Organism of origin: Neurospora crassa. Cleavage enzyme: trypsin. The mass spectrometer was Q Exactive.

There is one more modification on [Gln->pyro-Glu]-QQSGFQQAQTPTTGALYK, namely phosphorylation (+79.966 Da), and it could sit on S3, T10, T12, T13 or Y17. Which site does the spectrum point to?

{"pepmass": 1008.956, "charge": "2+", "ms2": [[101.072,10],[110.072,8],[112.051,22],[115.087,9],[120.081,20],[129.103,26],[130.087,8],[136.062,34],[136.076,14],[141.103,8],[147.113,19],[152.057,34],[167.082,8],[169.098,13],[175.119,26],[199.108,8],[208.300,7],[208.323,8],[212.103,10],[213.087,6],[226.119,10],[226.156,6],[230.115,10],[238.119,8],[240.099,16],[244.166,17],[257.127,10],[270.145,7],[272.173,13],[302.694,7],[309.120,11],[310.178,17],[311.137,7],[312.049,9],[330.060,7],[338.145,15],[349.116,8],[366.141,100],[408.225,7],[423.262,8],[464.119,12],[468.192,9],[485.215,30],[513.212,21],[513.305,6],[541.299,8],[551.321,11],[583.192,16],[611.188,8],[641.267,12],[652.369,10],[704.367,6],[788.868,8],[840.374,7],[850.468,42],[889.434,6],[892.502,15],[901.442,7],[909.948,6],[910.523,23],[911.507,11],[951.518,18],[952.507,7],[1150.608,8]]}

With the modification on S3 there is a fit to b4 at 464.119, b5 at 611.188 and y9 at 951.518; with it on T10 there is not. When tested against b4 at 464.119, y8 at 850.468 and y9 at 951.518, the placement at S3 holds and the placement at T12 does not. Judged by b4 at 464.119, y8 at 850.468 and y9 at 951.518, the fit is to S3 and not to T13. S3 is the modified position, so the peptide reads [Gln->pyro-Glu]-QQS[Phospho]GFQQAQTPTTGALYK.

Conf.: confident
Peak identities: imm Q at 101.072 | imm F at 120.081 | y1-H2O at 129.103 | y1-NH3 at 130.087 | imm Y at 136.076 | y1 at 147.113 | TP internal at 199.108 | a2 at 212.103 | QT internal at 230.115 | b2 at 240.099 | QQ internal at 257.127 | b3-H3PO4 at 309.120 | y2 at 310.178 | b4-H3PO4 at 366.141 | y3 at 423.262 | b4 at 464.119 | b5-H3PO4 at 513.212 | PTTGAL internal at 541.299 | y5 at 551.321 | a5 at 583.192 | b5 at 611.188 | b6-H3PO4 at 641.267 | y6 at 652.369 | b8-H3PO4 at 840.374 | y8 at 850.468 | y9 at 951.518 | y11 at 1150.608